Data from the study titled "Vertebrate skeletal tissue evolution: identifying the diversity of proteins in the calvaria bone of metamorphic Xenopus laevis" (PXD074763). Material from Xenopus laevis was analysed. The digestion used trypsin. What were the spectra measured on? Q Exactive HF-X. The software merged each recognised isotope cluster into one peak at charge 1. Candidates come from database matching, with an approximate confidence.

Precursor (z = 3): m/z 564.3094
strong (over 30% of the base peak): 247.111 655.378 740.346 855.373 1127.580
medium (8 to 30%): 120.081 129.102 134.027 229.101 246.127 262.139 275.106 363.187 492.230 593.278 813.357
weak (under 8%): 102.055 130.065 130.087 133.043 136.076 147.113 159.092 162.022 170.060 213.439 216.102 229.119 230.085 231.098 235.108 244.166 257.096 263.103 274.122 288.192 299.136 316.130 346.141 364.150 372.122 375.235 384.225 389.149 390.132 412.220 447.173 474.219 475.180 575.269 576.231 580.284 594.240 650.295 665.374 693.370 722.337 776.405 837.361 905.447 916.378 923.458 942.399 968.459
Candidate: LSHNQLTEIPSNLPK
Estimated confidence: 0.90
Modifications: none
Matched intensity: 12%
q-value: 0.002
Order not fixed by the main ion series: L1-Q5, T7-E8, P10-L13
Matched peaks:
- y1, 147.11
- y2, 244.17
- y6, 655.38
- b5, 580.28
- b6, 693.37
- b8, 923.46
- y1-H2O, 129.10
- y1-NH3, 130.09
- b7-H2O, 776.41
- b8-H2O, 905.45
- a6, 665.37
- immonium E, 102.06